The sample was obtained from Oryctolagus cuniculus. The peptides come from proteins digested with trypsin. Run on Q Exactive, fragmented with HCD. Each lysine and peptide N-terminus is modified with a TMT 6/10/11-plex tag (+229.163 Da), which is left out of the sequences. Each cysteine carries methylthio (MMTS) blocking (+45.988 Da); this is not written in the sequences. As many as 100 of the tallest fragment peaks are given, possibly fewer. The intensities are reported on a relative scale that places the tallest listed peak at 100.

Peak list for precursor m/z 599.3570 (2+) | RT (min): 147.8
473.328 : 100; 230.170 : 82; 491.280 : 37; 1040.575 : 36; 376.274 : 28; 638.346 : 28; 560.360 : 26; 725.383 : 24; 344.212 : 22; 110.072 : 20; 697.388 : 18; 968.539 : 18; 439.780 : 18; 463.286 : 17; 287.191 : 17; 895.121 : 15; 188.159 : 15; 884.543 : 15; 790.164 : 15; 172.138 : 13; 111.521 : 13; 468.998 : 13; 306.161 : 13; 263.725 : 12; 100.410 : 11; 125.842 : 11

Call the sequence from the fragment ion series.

From precursor m/z 599.3570 and charge 2+, the neutral mass comes to 1196.699 Da.

Reading the y ions from the C-terminus, with water plus a proton (19.018) as the start:
y1 376.274: +357.256 = K(+229.16)
y2 473.328: +97.054 = P
y3 560.360: +87.032 = S
MH+ - last y ion: 637.35 = a gap, not read here

Series: b; read from: N-terminus; start: a proton (1.007):
b1 287.191: +286.184 = G with the terminal +229.16
b2 344.212: +57.021 = G
b3 491.280: +147.068 = F
b4 638.346: +147.066 = F
b5 725.383: +87.037 = S
MH+ - H2O - last b ion: 454.31 = a gap that fits K(+229.16) + P (order open)

Match: GGFFSPK, calculated mass 1196.696 Da.

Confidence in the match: 99%
What each peak is:
| m/z | ion |
|---|---|
| 230.170 | tag ion |
| 287.191 | b1 |
| 344.212 | b2 |
| 376.274 | y1 |
| 463.286 | a3 |
| 473.328 | y2 |
| 491.280 | b3 |
| 560.360 | y3 |
| 638.346 | b4 |
| 697.388 | a5 |
| 725.383 | b5 |